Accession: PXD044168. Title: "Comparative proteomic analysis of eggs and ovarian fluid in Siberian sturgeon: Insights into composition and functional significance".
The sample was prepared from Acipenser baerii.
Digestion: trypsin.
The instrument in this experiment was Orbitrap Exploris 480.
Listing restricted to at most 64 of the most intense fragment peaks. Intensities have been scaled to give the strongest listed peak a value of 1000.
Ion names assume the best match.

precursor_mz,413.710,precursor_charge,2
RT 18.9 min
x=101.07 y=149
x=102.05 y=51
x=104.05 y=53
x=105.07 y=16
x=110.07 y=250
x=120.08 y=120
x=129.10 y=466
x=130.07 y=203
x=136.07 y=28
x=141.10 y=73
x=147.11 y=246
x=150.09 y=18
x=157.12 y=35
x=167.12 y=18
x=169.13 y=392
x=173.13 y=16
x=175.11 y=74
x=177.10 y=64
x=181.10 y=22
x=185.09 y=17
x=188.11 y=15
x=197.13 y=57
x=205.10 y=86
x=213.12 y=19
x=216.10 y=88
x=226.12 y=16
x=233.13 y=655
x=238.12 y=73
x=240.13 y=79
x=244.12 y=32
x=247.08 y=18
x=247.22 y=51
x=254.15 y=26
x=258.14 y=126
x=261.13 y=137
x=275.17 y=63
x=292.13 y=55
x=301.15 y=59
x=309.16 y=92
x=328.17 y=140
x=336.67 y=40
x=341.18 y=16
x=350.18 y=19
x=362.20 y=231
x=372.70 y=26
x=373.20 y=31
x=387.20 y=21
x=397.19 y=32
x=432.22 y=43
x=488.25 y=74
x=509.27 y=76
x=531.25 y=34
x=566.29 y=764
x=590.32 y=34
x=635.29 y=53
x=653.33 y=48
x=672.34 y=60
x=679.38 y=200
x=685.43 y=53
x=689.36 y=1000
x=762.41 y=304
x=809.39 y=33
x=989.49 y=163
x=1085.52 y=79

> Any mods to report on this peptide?
Yes. Modification entry: oxidation on M1.

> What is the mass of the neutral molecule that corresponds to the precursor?
825.405 Da, where the mass equals 2 times (m/z − 1.00728).

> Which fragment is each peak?
- y1 +K, 147.11
- y2 +Q, 275.17
- y3 +S, 362.20
- y4 +F, 509.27
- y5 +G, 566.29
- y6 +L, 679.38
- b2 +M[+15.9949]L, 261.13
- y1-H2O, 129.10
- y2-NH3, 258.14
- b2-CH4SO, 197.13
- b3-CH4SO, 254.15
- b5-CH4SO, 488.25
- a2, 233.13
- int. GFS, 292.13
- immonium M, 104.05
- immonium F, 120.08

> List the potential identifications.
M[+15.9949]LGFSQK - 99%

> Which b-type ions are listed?
b2.

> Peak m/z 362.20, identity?
The peak at m/z 362.20 is assigned to y3, which represents the last 3 residues (SQK), charge 1+.